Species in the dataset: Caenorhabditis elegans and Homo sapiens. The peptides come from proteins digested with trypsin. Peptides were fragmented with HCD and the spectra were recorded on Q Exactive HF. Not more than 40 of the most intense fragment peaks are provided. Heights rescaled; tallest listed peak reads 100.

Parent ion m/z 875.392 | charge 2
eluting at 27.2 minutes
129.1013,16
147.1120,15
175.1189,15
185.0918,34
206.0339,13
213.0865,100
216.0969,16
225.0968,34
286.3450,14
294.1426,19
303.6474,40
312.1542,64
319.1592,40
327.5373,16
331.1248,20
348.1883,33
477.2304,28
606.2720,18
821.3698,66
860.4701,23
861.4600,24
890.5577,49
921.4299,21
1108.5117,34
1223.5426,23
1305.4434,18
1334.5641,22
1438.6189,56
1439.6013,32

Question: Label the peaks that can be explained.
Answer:
y1 +K	147.1120
y3 +NS	348.1883
y4 +E	477.2304
y5 +E	606.2720
y7 +SQ	821.3698
y10 +STV	1108.5117
y11 +D	1223.5426
y13 +SQ	1438.6189
b2 +DP	213.0865
b3 +V	312.1542
y1-H2O	129.1013
y12-NH3	1334.5641
b3-H2O	294.1426
a2	185.0918
internal SQ	216.0969
internal SQD	331.1248

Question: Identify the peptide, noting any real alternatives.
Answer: DPVSQDSTVSQEENSK
Assignment confidence: 99%

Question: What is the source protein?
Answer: Zinc finger protein 483 (ZNF483, Q8TF39, Homo sapiens), residues 138 to 153.

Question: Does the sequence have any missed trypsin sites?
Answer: It has none.

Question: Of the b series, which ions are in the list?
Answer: b2 and b3.

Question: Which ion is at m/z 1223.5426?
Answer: The ion observed at m/z 1223.5426 is y11. It represents the last 11 residues (DSTVSQEENSK), charge 1+.